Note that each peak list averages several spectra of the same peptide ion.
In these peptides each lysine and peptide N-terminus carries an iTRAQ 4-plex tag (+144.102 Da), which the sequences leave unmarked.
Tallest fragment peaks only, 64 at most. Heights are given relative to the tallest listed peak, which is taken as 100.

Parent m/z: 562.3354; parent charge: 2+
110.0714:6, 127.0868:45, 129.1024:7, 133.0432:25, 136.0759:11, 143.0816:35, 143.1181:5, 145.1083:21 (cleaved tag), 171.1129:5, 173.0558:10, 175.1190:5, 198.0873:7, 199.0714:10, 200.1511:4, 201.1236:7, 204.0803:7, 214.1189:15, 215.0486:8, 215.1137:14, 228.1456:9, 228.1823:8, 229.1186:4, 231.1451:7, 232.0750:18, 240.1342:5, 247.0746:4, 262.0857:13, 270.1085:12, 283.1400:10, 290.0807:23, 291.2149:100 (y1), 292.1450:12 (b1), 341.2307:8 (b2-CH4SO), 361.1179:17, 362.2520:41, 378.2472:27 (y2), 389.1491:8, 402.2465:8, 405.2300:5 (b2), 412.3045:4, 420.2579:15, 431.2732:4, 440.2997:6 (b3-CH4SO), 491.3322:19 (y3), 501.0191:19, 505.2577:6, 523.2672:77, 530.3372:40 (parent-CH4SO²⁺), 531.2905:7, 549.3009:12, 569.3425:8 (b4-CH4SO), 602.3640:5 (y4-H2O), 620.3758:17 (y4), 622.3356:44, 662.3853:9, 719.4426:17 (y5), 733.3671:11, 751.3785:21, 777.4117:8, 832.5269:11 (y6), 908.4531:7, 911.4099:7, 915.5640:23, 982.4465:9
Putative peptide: M[Oxidation]LVELSK, probability 99%
Modifications: oxidation on M1; Elemental formula: C44[13C]6H90N10[15N]2O14S; Theoretical neutral mass: 1122.6562 Da; Intensity explained: 30%

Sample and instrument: The biological material was derived from Plasmodium falciparum. Fragmentation = HCD.